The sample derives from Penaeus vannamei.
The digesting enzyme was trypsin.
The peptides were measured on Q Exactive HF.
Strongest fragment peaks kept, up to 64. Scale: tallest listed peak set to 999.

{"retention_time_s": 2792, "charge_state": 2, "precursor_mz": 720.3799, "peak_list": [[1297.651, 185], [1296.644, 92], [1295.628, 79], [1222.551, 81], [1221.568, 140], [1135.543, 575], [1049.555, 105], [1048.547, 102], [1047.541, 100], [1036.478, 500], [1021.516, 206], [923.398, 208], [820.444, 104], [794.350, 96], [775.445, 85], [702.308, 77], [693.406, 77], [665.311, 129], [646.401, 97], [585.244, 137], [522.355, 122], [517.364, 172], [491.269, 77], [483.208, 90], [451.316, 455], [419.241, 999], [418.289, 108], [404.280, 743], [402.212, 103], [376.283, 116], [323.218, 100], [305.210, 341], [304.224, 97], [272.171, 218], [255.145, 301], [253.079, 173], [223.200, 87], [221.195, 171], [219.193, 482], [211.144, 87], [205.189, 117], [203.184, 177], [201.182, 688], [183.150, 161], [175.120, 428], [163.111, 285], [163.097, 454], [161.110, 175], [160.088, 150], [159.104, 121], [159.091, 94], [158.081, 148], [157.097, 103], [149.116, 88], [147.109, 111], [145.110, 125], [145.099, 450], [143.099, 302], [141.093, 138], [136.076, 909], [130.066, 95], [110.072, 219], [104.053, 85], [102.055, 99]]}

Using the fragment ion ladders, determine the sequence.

From precursor m/z 720.3799 and charge 2+, the neutral mass comes to 1438.745 Da.

The y ladder begins at 19.018 (water plus a proton) and is read from the C-terminus:
y1 175.120: +156.102 = R
y2 272.171: +97.051 = P
y3 419.241: +147.070 = F
y5 665.311: +246.070 = tentatively D + M, order unknown
y6 794.350: +129.039 = E
y7 923.398: +129.048 = E
y8 1036.478: +113.080 = L/I
End of the y ladder to MH+: 403.27 = V with the terminal +304.21

Stepping through the b ions from the N-terminus, beginning from a proton (1.007):
b1 404.280: +403.273 = V with the terminal +304.21
b2 517.364: +113.084 = L/I
b3 646.401: +129.037 = E
b4 775.445: +129.044 = E
b6 1021.516: +246.071 = tentatively D + M, order unknown
Last b -> MH+ - H2O (whole peptide): 400.23 = an unread stretch

Sequence with mass gaps: (itraq8)-VLEE<246.071>FPR. Mass does not tell L from I, so L stands for either.

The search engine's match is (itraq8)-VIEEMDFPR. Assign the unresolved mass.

246.071: MD, 246.067 by calculation
Total: 1438.743 Da calculated, 1438.745 Da from the precursor.

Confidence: 99%
Annotated peaks: imm. E = 102.055 | imm. M = 104.053 | y1 = 175.120 | y2-NH3 = 255.145 | y2 = 272.171 | a1 = 376.283 | y3-NH3 = 402.212 | b1 = 404.280 | y3 = 419.241 | b2 = 517.364 | b3 = 646.401 | y5 = 665.311 | b4 = 775.445 | y6 = 794.350 | y7 = 923.398 | b6 = 1021.516 | y8 = 1036.478